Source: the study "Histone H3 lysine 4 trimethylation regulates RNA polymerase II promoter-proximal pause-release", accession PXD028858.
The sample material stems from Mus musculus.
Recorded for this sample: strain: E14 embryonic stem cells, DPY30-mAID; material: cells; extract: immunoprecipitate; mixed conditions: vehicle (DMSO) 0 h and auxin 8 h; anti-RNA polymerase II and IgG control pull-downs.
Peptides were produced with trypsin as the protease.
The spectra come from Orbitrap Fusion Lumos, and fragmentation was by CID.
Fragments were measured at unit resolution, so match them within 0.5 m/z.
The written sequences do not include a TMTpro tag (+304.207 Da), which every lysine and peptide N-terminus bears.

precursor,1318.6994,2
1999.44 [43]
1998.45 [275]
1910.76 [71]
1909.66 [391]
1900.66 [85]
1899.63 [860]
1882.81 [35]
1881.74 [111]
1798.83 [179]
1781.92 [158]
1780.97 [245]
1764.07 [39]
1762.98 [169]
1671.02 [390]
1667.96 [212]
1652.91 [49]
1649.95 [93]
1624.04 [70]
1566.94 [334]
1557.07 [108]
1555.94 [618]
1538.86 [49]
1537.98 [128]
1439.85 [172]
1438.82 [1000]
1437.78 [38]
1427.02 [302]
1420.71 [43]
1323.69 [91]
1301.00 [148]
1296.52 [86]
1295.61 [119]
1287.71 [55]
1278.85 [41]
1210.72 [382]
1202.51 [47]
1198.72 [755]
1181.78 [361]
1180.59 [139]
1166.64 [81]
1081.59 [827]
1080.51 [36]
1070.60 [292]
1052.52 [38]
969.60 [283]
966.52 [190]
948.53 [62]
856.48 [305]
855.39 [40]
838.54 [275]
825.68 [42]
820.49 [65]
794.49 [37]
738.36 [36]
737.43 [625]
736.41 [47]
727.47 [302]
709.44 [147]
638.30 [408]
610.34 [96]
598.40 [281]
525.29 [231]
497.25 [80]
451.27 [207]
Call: GYLVTQDELDQTLEEFK, near certain, 99%
Modifications: only the fixed ones; Precursor mass error: -1.4 ppm; Cleavages seen: 15 of 16; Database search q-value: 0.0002; Protein's organism: Mus musculus; Order not fixed by the main ion series: G1-Y2
Assigned peaks:
451.27	y1
497.25	a2
525.29	b2
598.40	y2
610.34	a3
638.30	b3
709.44	a4 or y3-H2O
727.47	y3
737.43	b4
738.36	b4 M+1
820.49	b5-H2O
838.54	b5
856.48	y4
948.53	b6-H2O
966.52	b6
969.60	y5
1052.52	y6-H2O
1070.60	y6
1081.59	b7
1180.59	y7-H2O
1198.72	y7
1210.72	b8
1295.61	y8-H2O or a9
1323.69	b9
1420.71	b10-H2O
1427.02	y9
1438.82	b10
1439.85	b10 M+1
1537.98	y10-H2O
1555.94	y10
1557.07	y10 M+1
1566.94	b11
1649.95	b12-H2O
1652.91	y11-H2O
1667.96	b12
1671.02	y11
1762.98	b13-H2O
1780.97	b13
1781.92	b13 M+1
1798.83	y12